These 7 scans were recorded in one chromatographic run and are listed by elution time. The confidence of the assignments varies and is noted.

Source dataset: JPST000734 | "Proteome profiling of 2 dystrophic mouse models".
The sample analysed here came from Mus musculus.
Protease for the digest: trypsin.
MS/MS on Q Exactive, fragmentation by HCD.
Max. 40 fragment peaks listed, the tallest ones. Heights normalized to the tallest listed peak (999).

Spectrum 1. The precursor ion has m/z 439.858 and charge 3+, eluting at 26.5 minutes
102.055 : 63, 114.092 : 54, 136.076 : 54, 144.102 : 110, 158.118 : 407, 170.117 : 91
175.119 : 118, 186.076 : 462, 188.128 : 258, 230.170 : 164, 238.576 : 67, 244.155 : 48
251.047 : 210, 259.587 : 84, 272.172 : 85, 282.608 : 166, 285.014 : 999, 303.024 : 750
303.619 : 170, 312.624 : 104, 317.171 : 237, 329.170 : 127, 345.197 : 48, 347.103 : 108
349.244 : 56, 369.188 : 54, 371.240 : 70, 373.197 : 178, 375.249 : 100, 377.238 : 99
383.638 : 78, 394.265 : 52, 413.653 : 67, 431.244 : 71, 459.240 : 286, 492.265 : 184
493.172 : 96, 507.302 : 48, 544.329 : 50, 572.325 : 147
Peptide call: (+229.16)-FDSDAENPR with a calcium ion in place of two protons (+37.947 Da) (unlocalised), low, 40%
Precursor neutral mass: 1316.552 Da
Fragment ions: 175.12 y(1) | 272.17 y(2) | 312.62 y(5)++ | 413.65 y(7)++ | 377.24 b(1) | 492.27 b(2) | 369.19 y(3)-NH3 | 303.62 y(5)-H2O++ | 349.24 a(1) | 230.17 cleaved tag

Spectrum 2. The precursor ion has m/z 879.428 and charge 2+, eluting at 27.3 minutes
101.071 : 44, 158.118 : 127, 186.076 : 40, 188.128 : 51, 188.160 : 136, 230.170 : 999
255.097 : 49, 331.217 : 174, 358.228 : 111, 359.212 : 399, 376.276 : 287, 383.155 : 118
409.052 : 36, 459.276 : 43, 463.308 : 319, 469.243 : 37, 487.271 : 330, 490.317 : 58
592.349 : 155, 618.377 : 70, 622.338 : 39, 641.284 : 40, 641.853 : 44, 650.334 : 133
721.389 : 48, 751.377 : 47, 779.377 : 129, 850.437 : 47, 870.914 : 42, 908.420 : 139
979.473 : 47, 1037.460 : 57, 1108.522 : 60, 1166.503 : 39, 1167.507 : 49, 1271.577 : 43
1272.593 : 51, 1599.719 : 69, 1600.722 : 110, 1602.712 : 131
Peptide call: (+229.16)-EQYEEEQ(+0.98)ESK(+229.16), very high, 99%
Modifications: a TMT 6/10/11-plex tag on the N-terminus, deamidation on Q7 and a TMT 6/10/11-plex tag on K10
Precursor neutral mass: 1756.841 Da
Fragment ions: 376.28 y(1) | 463.31 y(2) | 592.35 y(3) | 721.39 y(4) | 850.44 y(5) | 979.47 y(6) | 1108.52 y(7) | 1271.58 y(8) | 359.21 b(1) | 487.27 b(2) | 650.33 b(3) | 779.38 b(4) | 908.42 b(5) | 1037.46 b(6) | 1166.50 b(7) | 331.22 a(1) | 459.28 a(2) | 622.34 a(3) | 751.38 a(4) | 870.91 precursor-NH3++ | 101.07 imm(Q) | 230.17 cleaved tag | 1167.51 b(7) M+1

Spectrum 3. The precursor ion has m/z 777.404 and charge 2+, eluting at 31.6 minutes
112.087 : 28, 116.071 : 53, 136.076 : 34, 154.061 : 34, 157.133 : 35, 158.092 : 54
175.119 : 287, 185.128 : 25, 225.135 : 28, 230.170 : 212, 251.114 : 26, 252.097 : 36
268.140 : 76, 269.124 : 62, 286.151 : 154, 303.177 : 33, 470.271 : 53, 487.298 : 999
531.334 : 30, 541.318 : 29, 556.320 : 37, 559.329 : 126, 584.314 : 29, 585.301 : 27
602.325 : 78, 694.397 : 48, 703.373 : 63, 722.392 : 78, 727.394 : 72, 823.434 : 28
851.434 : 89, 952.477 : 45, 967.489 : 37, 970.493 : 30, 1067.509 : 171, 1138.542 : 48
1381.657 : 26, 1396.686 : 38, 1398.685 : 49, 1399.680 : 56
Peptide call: (+229.16)-TK(+100.02)YETDAIQR, high, 90%
Modifications: a TMT 6/10/11-plex tag on the N-terminus and succinylation on K2
Precursor neutral mass: 1552.793 Da
Fragment ions: 175.12 y(1) | 303.18 y(2) | 487.30 y(4) | 602.33 y(5) | 703.37 y(6) | 559.33 b(2) | 722.39 b(3) | 851.43 b(4) | 952.48 b(5) | 1067.51 b(6) | 1138.54 b(7) | 158.09 y(1)-NH3 | 286.15 y(2)-NH3 | 470.27 y(4)-NH3 | 584.31 y(5)-H2O | 585.30 y(5)-NH3 | 541.32 b(2)-H2O | 531.33 a(2) | 694.40 a(3) | 823.43 a(4) | 157.13 int(AI-CO) | 185.13 int(AI) | 112.09 imm(R-NH3) | 136.08 imm(Y) | 230.17 cleaved tag

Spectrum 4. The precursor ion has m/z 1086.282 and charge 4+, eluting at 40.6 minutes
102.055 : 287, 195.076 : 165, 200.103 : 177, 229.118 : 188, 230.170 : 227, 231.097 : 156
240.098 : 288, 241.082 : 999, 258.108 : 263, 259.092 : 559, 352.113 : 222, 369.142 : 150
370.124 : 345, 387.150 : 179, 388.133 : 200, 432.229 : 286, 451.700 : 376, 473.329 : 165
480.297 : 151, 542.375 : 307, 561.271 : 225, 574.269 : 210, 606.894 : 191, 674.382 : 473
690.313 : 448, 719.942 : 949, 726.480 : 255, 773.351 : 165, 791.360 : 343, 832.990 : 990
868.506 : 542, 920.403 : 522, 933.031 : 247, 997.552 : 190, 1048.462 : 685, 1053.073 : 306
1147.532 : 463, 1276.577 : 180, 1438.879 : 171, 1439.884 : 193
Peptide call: (+229.16)-SDEETEQVEEEAQEEEVQEEAPEPEEK(+229.16)PRPK(+229.16) with an M+1 precursor, very high, 98%
Modifications: a TMT 6/10/11-plex tag on the N-terminus, a TMT 6/10/11-plex tag on K27 and a TMT 6/10/11-plex tag on K31
Precursor neutral mass: 4341.099 Da (M+1 peak)
Fragment ions: 473.33 y(2) | 726.48 y(4) | 542.38 y(5)++ | 606.89 y(6)++ | 1438.88 y(8) | 719.94 y(8)++ | 480.30 y(8)+++ | 832.99 y(10)++ | 868.51 y(11)++ | 933.03 y(12)++ | 997.55 y(13)++ | 432.23 b(2) | 561.27 b(3) | 690.31 b(4) | 791.36 b(5) | 920.40 b(6) | 1048.46 b(7) | 1147.53 b(8) | 1276.58 b(9) | 1053.07 y(14)-NH3++ | 773.35 b(5)-H2O | 200.10 int(AQ) | 229.12 int(VE) | 231.10 int(ET) | 240.10 int(EQ-H2O) | 241.08 int(EE-H2O) | 258.11 int(EQ) | 259.09 int(EE) | 369.14 int(QEE-H2O) | 370.12 int(EEE-H2O) | 387.15 int(QEE) | 388.13 int(EEE) | 102.06 imm(E) | 230.17 cleaved tag | 1439.88 y(8) M+1

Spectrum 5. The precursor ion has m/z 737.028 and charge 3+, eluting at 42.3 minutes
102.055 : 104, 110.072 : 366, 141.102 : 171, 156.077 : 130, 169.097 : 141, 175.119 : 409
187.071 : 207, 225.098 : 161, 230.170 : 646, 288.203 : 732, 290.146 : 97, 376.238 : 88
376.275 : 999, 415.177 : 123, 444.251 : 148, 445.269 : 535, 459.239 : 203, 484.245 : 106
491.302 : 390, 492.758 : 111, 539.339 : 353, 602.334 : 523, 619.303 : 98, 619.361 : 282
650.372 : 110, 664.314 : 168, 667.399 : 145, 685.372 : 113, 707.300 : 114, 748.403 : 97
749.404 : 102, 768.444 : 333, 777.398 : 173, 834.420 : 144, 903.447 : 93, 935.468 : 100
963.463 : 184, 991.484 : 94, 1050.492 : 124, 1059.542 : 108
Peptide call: (+229.16)-EW(+31.99)SLGESPAGGEEQDK(+229.16), high, 85%
Modifications: a TMT 6/10/11-plex tag on the N-terminus, dioxidation on W2 and a TMT 6/10/11-plex tag on K16
Precursor neutral mass: 2208.062 Da
Fragment ions: 376.28 y(1) | 491.30 y(2) | 619.36 y(3) | 748.40 y(4) | 991.48 y(7) | 664.31 b(3) | 777.40 b(4) | 834.42 b(5) | 963.46 b(6) | 1050.49 b(7) | 602.33 y(3)-NH3 | 749.40 a(4) | 935.47 a(6) | 102.06 imm(E) | 230.17 cleaved tag

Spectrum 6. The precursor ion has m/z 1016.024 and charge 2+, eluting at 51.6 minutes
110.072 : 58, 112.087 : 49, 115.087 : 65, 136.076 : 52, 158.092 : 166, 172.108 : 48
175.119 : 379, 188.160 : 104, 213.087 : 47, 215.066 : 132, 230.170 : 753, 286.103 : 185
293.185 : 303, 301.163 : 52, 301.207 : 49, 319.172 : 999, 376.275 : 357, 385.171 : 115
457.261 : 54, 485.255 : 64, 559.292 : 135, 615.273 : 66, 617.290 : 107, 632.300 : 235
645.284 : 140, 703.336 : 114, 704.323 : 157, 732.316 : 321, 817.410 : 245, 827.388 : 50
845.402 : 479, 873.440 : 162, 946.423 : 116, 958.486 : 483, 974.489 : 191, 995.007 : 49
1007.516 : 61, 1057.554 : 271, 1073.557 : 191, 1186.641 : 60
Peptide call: (+229.16)-D(-18.01)GTC(+57.02)SLLVTGLAPTDSGR, moderate, 75% / (+229.16)-DGT(-18.01)C(+57.02)SLLVTGLAPTDSGR, very low, 10%
These differ only in where the modification sits.
Precursor neutral mass: 2030.033 Da
Fragment ions (best match): 175.12 y(1) | 319.17 y(3) | 632.30 y(6) | 703.34 y(7) | 873.44 y(9) | 974.49 y(10) | 1073.56 y(11) | 1186.64 y(12) | 485.26 b(3) | 645.28 b(4) | 732.32 b(5) | 845.40 b(6) | 958.49 b(7) | 1057.55 b(8) | 158.09 y(1)-NH3 | 301.16 y(3)-H2O | 615.27 y(6)-NH3 | 827.39 b(6)-H2O | 457.26 a(3) | 617.29 a(4) | 704.32 a(5) | 817.41 a(6) | 1007.52 precursor-NH3++ | 385.17 int(APTD) | 112.09 imm(R-NH3) | 230.17 cleaved tag

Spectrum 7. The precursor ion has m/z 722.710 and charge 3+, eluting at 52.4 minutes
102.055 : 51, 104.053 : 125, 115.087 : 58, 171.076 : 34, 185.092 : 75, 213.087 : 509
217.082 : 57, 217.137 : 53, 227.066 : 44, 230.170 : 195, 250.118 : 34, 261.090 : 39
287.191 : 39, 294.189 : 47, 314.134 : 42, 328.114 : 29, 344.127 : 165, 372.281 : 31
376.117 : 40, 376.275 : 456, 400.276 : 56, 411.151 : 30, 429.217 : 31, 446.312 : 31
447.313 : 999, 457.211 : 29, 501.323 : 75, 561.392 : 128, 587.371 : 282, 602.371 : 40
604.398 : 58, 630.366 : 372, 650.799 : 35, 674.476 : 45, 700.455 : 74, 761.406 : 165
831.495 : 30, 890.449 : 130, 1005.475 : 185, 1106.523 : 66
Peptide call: (+229.16)-GLTEMEDTPDMLRAK(+229.16) with an M+1 precursor, high, 90%
Modifications: a TMT 6/10/11-plex tag on the N-terminus and a TMT 6/10/11-plex tag on K15
Precursor neutral mass: 2165.108 Da (M+1 peak)
Fragment ions: 376.28 y(1) | 447.31 y(2) | 287.19 b(1) | 400.28 b(2) | 501.32 b(3) | 630.37 b(4) | 761.41 b(5) | 890.45 b(6) | 1005.48 b(7) | 1106.52 b(8) | 372.28 a(2) | 602.37 a(4) | 185.09 int(PD-CO) | 213.09 int(PD) | 217.08 int(DT) | 261.09 int(EM) | 314.13 int(DTP) | 344.13 int(PDM) | 376.12 int(MED) | 457.21 int(PDML) | 102.06 imm(E) | 104.05 imm(M) | 230.17 cleaved tag